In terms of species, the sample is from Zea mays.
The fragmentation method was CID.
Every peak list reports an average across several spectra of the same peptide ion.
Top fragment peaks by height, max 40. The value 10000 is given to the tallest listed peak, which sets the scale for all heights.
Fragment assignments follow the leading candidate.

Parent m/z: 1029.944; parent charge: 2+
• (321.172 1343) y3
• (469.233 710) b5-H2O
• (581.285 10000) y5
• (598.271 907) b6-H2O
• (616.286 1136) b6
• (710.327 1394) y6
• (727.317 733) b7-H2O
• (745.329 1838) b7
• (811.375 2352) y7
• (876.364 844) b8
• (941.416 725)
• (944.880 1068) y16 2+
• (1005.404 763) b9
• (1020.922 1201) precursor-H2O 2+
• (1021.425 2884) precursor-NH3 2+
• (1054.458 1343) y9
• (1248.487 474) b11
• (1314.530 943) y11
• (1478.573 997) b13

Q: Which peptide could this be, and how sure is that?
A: GLQTSEEMENETEPYSSK
Confidence: secure, 99%

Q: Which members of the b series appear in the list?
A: b6, b7, b8, b9, b11 and b13.

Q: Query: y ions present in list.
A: y3, y5, y6, y7, y9, y11 and y16.

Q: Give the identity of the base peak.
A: m/z 581.285 is identified as y5, representing the last 5 residues (PYSSK), charge 1+.